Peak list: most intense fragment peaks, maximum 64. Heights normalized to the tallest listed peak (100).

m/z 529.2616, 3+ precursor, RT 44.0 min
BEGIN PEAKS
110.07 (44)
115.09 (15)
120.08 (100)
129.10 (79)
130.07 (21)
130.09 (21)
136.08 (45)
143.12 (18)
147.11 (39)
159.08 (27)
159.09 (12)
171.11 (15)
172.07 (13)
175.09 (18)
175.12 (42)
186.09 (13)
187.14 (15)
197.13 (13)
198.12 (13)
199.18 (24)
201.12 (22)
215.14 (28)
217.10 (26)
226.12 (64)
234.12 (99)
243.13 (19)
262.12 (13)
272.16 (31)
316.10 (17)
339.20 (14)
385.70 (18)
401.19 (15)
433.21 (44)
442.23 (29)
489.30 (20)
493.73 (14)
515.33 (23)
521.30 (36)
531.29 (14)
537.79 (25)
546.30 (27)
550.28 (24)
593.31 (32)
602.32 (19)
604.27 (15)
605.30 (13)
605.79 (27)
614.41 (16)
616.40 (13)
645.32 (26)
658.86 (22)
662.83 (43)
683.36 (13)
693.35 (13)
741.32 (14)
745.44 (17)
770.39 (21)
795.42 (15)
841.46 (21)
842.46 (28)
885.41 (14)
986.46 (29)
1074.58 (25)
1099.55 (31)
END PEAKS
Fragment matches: 175.12 = y1 +R, 433.21 = y4 +GNS, 546.30 = y5 +I, 683.36 = y6 +H, 770.39 = y7 +S, 385.70 = y7²⁺, 885.41 = y8 +D, 986.46 = y9 +T, 493.73 = y9²⁺, 1099.55 = y10 +L, 550.28 = y10²⁺, 662.83 = y12²⁺ +PQ, 442.23 = y12³⁺, 262.12 = b2 +NF, 605.79 = b11²⁺, 605.30 = y11-H2O²⁺, 234.12 = a2, 339.20 = int PQL, 110.07 = imm(H), 120.08 = imm(F)
Rank 1: NFPQLTDSHIGNSR
P(correct): 99%
PTMs: none
Molecular formula: C67H104N22O23
Theoretical neutral mass: 1584.7645 Da
Mass error: -0.9 ppm
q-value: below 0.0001
Protein match: Fatty acid synthase (100121447, A0A7M7GC03)
Position in protein: 1615-1628
Species: Nasonia vitripennis
Observed mass: 1584.763 Da

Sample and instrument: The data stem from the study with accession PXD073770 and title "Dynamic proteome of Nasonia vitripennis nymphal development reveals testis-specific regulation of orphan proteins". The sample originates from Nasonia vitripennis. Proteins were proteolysed with trypsin. MS instrument: Q Exactive HF.